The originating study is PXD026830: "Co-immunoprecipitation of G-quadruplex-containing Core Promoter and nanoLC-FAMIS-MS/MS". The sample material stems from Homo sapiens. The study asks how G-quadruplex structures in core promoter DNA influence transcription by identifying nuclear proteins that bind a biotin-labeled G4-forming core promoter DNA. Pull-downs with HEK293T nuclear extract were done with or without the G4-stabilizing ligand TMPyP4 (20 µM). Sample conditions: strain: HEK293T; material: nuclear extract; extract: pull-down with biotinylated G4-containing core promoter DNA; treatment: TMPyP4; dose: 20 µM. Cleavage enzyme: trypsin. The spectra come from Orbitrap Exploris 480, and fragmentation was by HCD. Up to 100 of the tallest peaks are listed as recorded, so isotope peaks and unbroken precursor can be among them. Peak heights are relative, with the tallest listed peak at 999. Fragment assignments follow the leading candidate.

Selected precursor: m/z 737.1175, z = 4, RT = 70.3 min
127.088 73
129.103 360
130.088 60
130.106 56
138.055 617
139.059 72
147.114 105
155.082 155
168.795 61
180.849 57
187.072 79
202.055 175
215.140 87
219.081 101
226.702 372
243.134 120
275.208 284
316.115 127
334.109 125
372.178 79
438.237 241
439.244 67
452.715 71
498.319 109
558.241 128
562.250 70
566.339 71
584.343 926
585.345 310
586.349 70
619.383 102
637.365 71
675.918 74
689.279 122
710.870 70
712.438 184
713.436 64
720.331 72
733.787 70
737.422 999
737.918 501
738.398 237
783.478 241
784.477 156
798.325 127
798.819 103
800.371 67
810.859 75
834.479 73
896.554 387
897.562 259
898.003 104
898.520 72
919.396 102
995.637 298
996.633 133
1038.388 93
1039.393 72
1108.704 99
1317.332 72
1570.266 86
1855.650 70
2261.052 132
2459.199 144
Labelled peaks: 129.103 (y1-H2O); 130.088 (y1-NH3); 130.106 (y1-H2O isotope); 147.114 (y1); 155.082 (b2-CH4SO); 187.072 (int(EG)); 215.140 (int(EI-CO)); 219.081 (b2); 243.134 (int(EI)); 275.208 (y2); 316.115 (int(EGE)); 334.109 (b3); 372.178 (int(EIE)); 438.237 (int(KPPD)); 439.244 (int(KPPD) isotope); 498.319 (y9 2+); 566.339 (y5-H2O); 584.343 (y5); 585.345 (y5 isotope); 586.349 (y5 2nd isotope); 619.383 (y11 2+); 675.918 (y12 2+); 712.438 (y6); 713.436 (y6 isotope); 733.787 (b13 2+); 783.478 (y7); 784.477 (y7 isotope); 798.325 (b14 2+); 896.554 (y8); 897.562 (y8 isotope); 898.003 (y16 2+); 919.396 (b16 2+); 995.637 (y9); 996.633 (y9 isotope); 1038.388 (b9); 1039.393 (b9 isotope); 1108.704 (y10); 2459.199 (b22)
Putative peptide: AM(+15.99)DEM(+15.99)NGKEIEGEEIEIVLAKPPDKK
Match confidence: 99%
Matched intensity: 58%; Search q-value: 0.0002; From protein: Heterogeneous nuclear ribonucleoprotein R (HNRNPR, O43390); Species: Homo sapiens; Order not shown by the fragments: A1-M2, E4-E9, E11-E13, P23-D24